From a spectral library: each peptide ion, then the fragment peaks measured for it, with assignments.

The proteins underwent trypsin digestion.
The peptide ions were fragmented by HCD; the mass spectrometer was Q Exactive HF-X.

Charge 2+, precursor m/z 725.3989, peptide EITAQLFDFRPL
| 101.073 | 16 | [Q immonium];
| 102.057 | 6 | [a1];
| 104.055 | 5 |;
| 120.082 | 63 | [F immonium];
| 129.068 | 4 |;
| 129.104 | 5 |;
| 136.078 | 4 |;
| 145.099 | 12 | [internal-TA-CO];
| 147.115 | 5 |;
| 171.078 | 14 |;
| 173.094 | 21 | [internal-TA];
| 173.131 | 5 |;
| 175.121 | 10 |;
| 183.152 | 5 |;
| 186.091 | 5 |;
| 190.121 | 4 |;
| 197.131 | 17 |;
| 200.105 | 10 | [internal-AQ];
| 201.127 | 4 |;
| 207.116 | 4 |;
| 214.158 | 4 | [internal-QL-CO];
| 215.142 | 83 | [a2];
| 219.082 | 55 |;
| 219.152 | 32 |;
| 221.081 | 4 |;
| 225.126 | 15 | [b2-H2O];
| 229.158 | 31 | [y2];
| 233.168 | 10 | [internal-LF-CO];
| 235.111 | 4 |;
| 242.153 | 4 | [internal-QL];
| 243.137 | 31 | [b2];
| 244.168 | 20 |;
| 247.078 | 100 |;
| 247.143 | 7 |;
| 249.075 | 7 |;
| 249.126 | 16 |;
| 261.163 | 6 | [internal-LF];
| 277.121 | 14 |;
| 287.153 | 5 |;
| 296.165 | 4 |;
| 300.933 | 10 |;
| 301.154 | 27 | [internal-TAQ];
| 304.181 | 5 | [internal-FR];
| 308.165 | 20 |;
| 315.142 | 4 |;
| 326.175 | 46 | [b3-H2O];
| 330.185 | 8 |;
| 332.169 | 4 |;
| 338.187 | 4 |;
| 344.186 | 15 | [b3];
| 351.205 | 9 |;
| 360.163 | 39 |;
| 362.161 | 4 |;
| 369.217 | 6 |;
| 379.202 | 16 |;
| 385.260 | 16 | [y3];
| 397.213 | 27 | [b4-H2O];
| 414.240 | 11 | [internal-ITAQ];
| 415.227 | 6 | [b4];
| 422.245 | 5 |;
| 429.184 | 7 |;
| 430.191 | 8 |;
| 439.236 | 5 |;
| 509.288 | 9 | [y8-H2O++];
| 509.784 | 6 |;
| 525.271 | 11 | [b5-H2O];
| 532.330 | 80 | [y4];
| 540.284 | 12 |;
| 542.276 | 5 |;
| 543.284 | 12 | [b5];
| 566.280 | 8 | [internal-FDFR];
| 611.323 | 23 | [b10++];
| 638.361 | 7 | [b6-H2O];
| 647.359 | 34 | [y5];
| 679.365 | 4 |;
| 717.411 | 5 |;
| 742.364 | 39 |;
| 759.993 | 8 |;
| 794.429 | 69 | [y6];
| 855.450 | 12 |;
| 856.454 | 17 |;
| 907.515 | 61 | [y7];
| 925.473 | 4 |;
| 942.480 | 38 |;
| 943.486 | 63 |;
| 967.068 | 7 |;
| 1017.566 | 5 | [y8-H2O];
| 1018.553 | 15 | [y8-NH3];
| 1019.543 | 7 |;
| 1035.574 | 35 | [y8];
| 1072.546 | 4 |;
| 1089.557 | 21 |;
| 1090.555 | 57 |;
| 1096.695 | 7 |;
| 1106.614 | 27 | [y9];
| 1173.575 | 5 |;
| 1195.751 | 4 |;
| 1203.632 | 12 | [b10-H2O];
| 1207.661 | 32 | [y10];
| 1221.642 | 6 | [b10]
Conf.: 99%